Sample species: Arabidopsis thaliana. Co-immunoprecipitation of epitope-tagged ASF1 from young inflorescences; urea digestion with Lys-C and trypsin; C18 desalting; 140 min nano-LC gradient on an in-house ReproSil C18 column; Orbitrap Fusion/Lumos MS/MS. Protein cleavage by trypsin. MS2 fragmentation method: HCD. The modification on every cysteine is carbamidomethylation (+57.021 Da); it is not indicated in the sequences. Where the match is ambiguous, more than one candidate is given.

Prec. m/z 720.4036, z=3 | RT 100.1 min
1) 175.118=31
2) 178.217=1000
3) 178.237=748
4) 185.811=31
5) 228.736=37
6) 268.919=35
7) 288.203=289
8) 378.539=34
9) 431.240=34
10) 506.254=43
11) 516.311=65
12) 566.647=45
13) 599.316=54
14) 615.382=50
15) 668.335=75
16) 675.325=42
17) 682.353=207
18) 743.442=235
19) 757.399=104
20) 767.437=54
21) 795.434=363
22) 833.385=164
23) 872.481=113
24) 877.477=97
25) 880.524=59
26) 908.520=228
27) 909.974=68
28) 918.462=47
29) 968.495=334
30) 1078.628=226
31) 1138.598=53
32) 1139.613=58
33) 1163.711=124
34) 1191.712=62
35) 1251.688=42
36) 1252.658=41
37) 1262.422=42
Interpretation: REPDALLIIGLPNGPTAHFK
Match confidence: 0.90
Also possible: none
Mods: none
Chemical formula: C99H159N27O27
Error: -0.4 ppm
Backbone bonds with an ion: 8 of 19
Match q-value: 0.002
Measured neutral mass: 2158.189 Da
Explained peaks: 431.240: y3; 757.399: y7; 968.495: y9; 1138.598: y11; 1251.688: y12; 682.353: b6; 795.434: b7; 908.520: b8; 1078.628: b10; 1191.712: b11; 767.437: a7; 880.524: a8; 1163.711: a11